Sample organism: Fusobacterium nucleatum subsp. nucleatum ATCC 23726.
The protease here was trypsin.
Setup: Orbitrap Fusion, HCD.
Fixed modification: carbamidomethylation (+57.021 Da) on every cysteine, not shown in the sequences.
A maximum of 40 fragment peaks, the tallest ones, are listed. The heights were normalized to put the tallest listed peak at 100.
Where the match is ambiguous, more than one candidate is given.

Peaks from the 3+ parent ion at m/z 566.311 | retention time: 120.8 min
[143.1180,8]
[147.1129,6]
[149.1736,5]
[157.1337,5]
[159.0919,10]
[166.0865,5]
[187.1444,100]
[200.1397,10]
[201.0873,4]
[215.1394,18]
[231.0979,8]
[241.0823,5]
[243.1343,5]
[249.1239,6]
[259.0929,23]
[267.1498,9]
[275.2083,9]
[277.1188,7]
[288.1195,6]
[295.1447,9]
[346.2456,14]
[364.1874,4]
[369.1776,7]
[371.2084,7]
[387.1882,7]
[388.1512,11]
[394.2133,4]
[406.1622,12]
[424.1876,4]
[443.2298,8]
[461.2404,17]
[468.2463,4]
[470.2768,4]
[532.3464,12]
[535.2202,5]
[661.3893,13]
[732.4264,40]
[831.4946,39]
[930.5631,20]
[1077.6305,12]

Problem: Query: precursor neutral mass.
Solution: 1695.911 Da [(m/z − 1.00728) × 3].

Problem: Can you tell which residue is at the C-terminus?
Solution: Lysine [K].

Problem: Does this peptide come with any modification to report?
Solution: Negative.

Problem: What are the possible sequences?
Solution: TLEEFFVVAESVAKK
Conf.: confident
Close rivals: none

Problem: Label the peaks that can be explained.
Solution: 147.1129 -> y(1) | 275.2083 -> y(2) | 346.2456 -> y(3) | 532.3464 -> y(5) | 661.3893 -> y(6) | 732.4264 -> y(7) | 831.4946 -> y(8) | 930.5631 -> y(9) | 1077.6305 -> y(10) | 215.1394 -> b(2) | 187.1444 -> a(2) | 200.1397 -> internal AK | 201.0873 -> internal AE | 231.0979 -> internal EE-28 | 241.0823 -> internal EE-18 | 243.1343 -> internal LE | 249.1239 -> internal EF-28 | 259.0929 -> internal EE | 267.1498 -> internal FF-28 | 277.1188 -> internal EF | 288.1195 -> internal AES | 295.1447 -> internal FF | 387.1882 -> internal VAES | 388.1512 -> internal EEF-18 | 394.2133 -> internal FFV | 406.1622 -> internal EEF | 424.1876 -> internal EFF